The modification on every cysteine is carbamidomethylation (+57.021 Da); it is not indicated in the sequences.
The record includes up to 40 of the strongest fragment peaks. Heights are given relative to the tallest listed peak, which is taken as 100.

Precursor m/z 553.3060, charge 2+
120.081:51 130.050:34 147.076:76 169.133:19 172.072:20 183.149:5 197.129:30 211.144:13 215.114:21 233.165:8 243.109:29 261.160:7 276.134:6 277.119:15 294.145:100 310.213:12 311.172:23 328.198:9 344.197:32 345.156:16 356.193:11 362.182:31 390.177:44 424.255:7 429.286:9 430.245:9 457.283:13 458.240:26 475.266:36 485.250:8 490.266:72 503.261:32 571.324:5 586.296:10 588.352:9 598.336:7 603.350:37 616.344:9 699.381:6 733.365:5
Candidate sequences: {"GGGAFILPVFQ": "high, 99%"}
Modified residues: none
Molecular formula: C54H80N12O13
Mass error: +0.6 ppm
Intensity explained: 85%
Bond coverage: 7 of 10
Order not fixed by the main ion series: P8-V9
Assigned peaks: 147.076 y1; 294.145 y2; 490.266 y4; 603.350 y5; 172.072 b3; 243.109 b4; 390.177 b5; 503.261 b6; 616.344 b7; 130.050 y1-NH3; 276.134 y2-H2O; 277.119 y2-NH3; 485.250 b6-H2O; 598.336 b7-H2O; 215.114 a4; 362.182 a5; 475.266 a6; 588.352 a7; 169.133 PV-CO internal; 183.149 LP-CO internal; 197.129 PV internal; 211.144 LP internal; 233.165 FI-CO internal; 261.160 FI internal; 310.213 LPV internal; 344.197 PVF internal; 457.283 LPVF internal; 120.081 imm F

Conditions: Proteins were subjected to digestion with trypsin. Recorded on Orbitrap Exploris 480.